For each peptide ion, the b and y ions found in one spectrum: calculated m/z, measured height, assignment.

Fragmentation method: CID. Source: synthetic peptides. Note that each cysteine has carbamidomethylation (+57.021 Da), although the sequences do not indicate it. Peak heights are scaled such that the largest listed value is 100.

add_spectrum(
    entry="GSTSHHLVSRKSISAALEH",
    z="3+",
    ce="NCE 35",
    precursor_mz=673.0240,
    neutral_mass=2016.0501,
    peaks=[
    (235.124,1,"y4^2+"),
    (246.108,1,"b3"),
    (285.119,2,"y2"),
    (304.133,1,"b6^2+"),
    (314.158,1,"y6^2+"),
    (333.140,1,"b4"),
    (398.203,1,"y3"),
    (410.209,1,"b8^2+"),
    (414.217,1,"y8^2+"),
    (469.241,2,"y4"),
    (470.199,4,"b5"),
    (478.264,1,"y9^2+"),
    (531.776,3,"b10^2+"),
    (540.278,2,"y5"),
    (556.315,2,"y10^2+"),
    (595.823,8,"b11^2+"),
    (599.831,7,"y11^2+"),
    (607.258,6,"b6"),
    (627.310,6,"y6"),
    (639.339,3,"b12^2+"),
    (649.365,10,"y12^2+"),
    (695.881,5,"b13^2+"),
    (705.907,13,"y13^2+"),
    (720.342,5,"b7"),
    (739.397,3,"b14^2+"),
    (740.394,3,"y7"),
    (774.436,26,"y14^2+"),
    (774.916,26,"b15^2+"),
    (810.434,11,"b16^2+"),
    (819.411,6,"b8"),
    (827.426,6,"y8"),
    (842.966,9,"y15^2+"),
    (866.976,30,"b17^2+"),
    (886.482,5,"y16^2+"),
    (906.443,1,"b9"),
    (931.498,100,"b18^2+"),
    (937.006,2,"y17^2+"),
    (955.521,2,"y9"),
    (980.522,1,"y18^2+"),
    (1062.544,1,"b10"),
    (1111.622,1,"y10"),
    (1190.639,2,"b11"),
    (1198.654,1,"y11"),
    (1277.671,1,"b12"),
    (1297.722,1,"y12"),
    (1390.755,1,"b13"),
    (1410.806,1,"y13")
]
)

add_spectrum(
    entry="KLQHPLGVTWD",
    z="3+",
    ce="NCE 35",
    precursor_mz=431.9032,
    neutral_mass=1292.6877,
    peaks=[
    (134.045,18,"y1"),
    (242.186,6,"b2"),
    (254.156,1,"b4^2+"),
    (320.124,14,"y2"),
    (359.224,1,"b6^2+"),
    (370.245,1,"b3"),
    (387.735,30,"b7^2+"),
    (421.172,2,"y3"),
    (437.269,2,"b8^2+"),
    (487.793,24,"b9^2+"),
    (507.304,2,"b4"),
    (520.240,1,"y4"),
    (526.762,6,"y9^2+"),
    (577.262,1,"y5"),
    (580.832,100,"b10^2+"),
    (583.304,4,"y10^2+"),
    (604.357,1,"b5"),
    (690.346,1,"y6"),
    (717.441,1,"b6"),
    (873.531,1,"b8"),
    (924.457,1,"y8"),
    (974.578,1,"b9")
]
)

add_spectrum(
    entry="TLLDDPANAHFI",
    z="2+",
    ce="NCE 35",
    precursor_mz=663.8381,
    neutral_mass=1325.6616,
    peaks=[
    (215.139,24,"b2"),
    (279.170,3,"y2"),
    (328.223,13,"b3"),
    (385.203,2,"y7^2+"),
    (416.229,11,"y3"),
    (443.250,20,"b4"),
    (487.266,11,"y4"),
    (500.230,3,"y9^2+"),
    (524.757,6,"b10^2+"),
    (556.772,100,"y10^2+"),
    (558.277,41,"b5"),
    (598.291,58,"b11^2+"),
    (601.309,13,"y5"),
    (613.314,9,"y11^2+"),
    (655.330,29,"b6"),
    (672.346,3,"y6"),
    (726.367,8,"b7"),
    (769.399,85,"y7"),
    (840.410,7,"b8"),
    (884.426,39,"y8"),
    (911.447,6,"b9"),
    (999.453,67,"y9"),
    (1048.506,5,"b10"),
    (1112.537,77,"y10"),
    (1195.574,2,"b11"),
    (1225.621,1,"y11")
]
)

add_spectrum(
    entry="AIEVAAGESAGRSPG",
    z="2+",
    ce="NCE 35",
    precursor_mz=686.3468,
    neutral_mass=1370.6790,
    peaks=[
    (260.124,31,"y3"),
    (314.171,2,"b3"),
    (316.162,1,"y7^2+"),
    (409.194,1,"y9^2+"),
    (413.239,3,"b4"),
    (416.225,13,"y4"),
    (473.247,22,"y5"),
    (480.231,1,"y11^2+"),
    (484.277,6,"b5"),
    (544.284,10,"y6"),
    (555.314,11,"b6"),
    (556.788,17,"b12^2+"),
    (594.286,3,"y13^2+"),
    (600.304,28,"b13^2+"),
    (612.335,4,"b7"),
    (631.316,12,"y7"),
    (648.831,6,"b14^2+"),
    (741.378,10,"b8"),
    (760.358,3,"y8"),
    (817.380,15,"y9"),
    (828.410,8,"b9"),
    (888.417,8,"y10"),
    (899.447,9,"b10"),
    (956.468,12,"b11"),
    (959.454,6,"y11"),
    (1058.522,2,"y12"),
    (1112.569,98,"b12"),
    (1187.565,1,"y13"),
    (1199.601,100,"b13")
]
)

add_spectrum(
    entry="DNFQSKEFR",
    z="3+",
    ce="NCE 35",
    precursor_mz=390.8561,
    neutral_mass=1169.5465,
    peaks=[
    (161.597,1,"y2^2+"),
    (175.119,2,"y1"),
    (226.119,1,"y3^2+"),
    (230.077,11,"b2"),
    (290.166,4,"y4^2+"),
    (322.187,13,"y2"),
    (333.682,16,"y5^2+"),
    (360.669,4,"b6^2+"),
    (377.146,3,"b3"),
    (397.711,4,"y6^2+"),
    (425.190,1,"b7^2+"),
    (451.230,15,"y3"),
    (471.246,100,"y7^2+"),
    (498.725,1,"b8^2+"),
    (505.204,1,"b4"),
    (528.267,6,"y8^2+"),
    (579.325,1,"y4"),
    (592.236,1,"b5"),
    (666.357,1,"y5"),
    (720.331,1,"b6"),
    (849.374,1,"b7")
]
)

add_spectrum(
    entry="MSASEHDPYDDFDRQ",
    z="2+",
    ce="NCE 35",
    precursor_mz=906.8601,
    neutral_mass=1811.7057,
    peaks=[
    (303.178,6,"y2"),
    (377.149,1,"b4"),
    (418.204,1,"y3"),
    (428.169,1,"b8^2+"),
    (506.192,1,"b5"),
    (528.225,1,"y8^2+"),
    (565.273,20,"y4"),
    (567.214,2,"b10^2+"),
    (585.739,1,"y9^2+"),
    (643.250,13,"b6"),
    (654.268,6,"y10^2+"),
    (680.300,27,"y5"),
    (698.262,1,"b12^2+"),
    (718.789,3,"y11^2+"),
    (755.775,1,"b13^2+"),
    (758.277,65,"b7"),
    (762.305,13,"y12^2+"),
    (795.327,5,"y6"),
    (797.824,11,"y13^2+"),
    (833.826,23,"b14^2+"),
    (841.340,8,"y14^2+"),
    (855.330,1,"b8"),
    (958.390,2,"y7"),
    (1018.393,4,"b9"),
    (1055.443,100,"y8"),
    (1133.420,18,"b10"),
    (1170.470,22,"y9"),
    (1248.447,15,"b11"),
    (1307.529,12,"y10"),
    (1395.516,2,"b12"),
    (1436.571,2,"y11"),
    (1510.543,8,"b13"),
    (1523.603,1,"y12"),
    (1594.641,1,"y13"),
    (1666.644,1,"b14"),
    (1681.672,1,"y14")
]
)

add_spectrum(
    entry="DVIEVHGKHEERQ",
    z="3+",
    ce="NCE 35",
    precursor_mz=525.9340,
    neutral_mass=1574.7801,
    peaks=[
    (152.092,1,"y2^2+"),
    (215.103,13,"b2"),
    (303.178,1,"y2"),
    (328.187,3,"b3"),
    (349.664,13,"y5^2+"),
    (413.712,1,"y6^2+"),
    (432.220,5,"y3"),
    (442.223,8,"y7^2+"),
    (457.229,4,"b4"),
    (508.270,2,"b9^2+"),
    (510.752,27,"y8^2+"),
    (556.298,1,"b5"),
    (560.286,35,"y9^2+"),
    (561.263,7,"y4"),
    (572.791,3,"b10^2+"),
    (624.808,76,"y10^2+"),
    (681.350,100,"y11^2+"),
    (693.357,3,"b6"),
    (698.322,6,"y5"),
    (715.363,2,"b12^2+"),
    (730.884,1,"y12^2+"),
    (750.378,1,"b7"),
    (826.417,1,"y6"),
    (878.473,3,"b8"),
    (883.438,3,"y7"),
    (1020.497,1,"y8"),
    (1119.565,1,"y9"),
    (1144.575,1,"b10")
]
)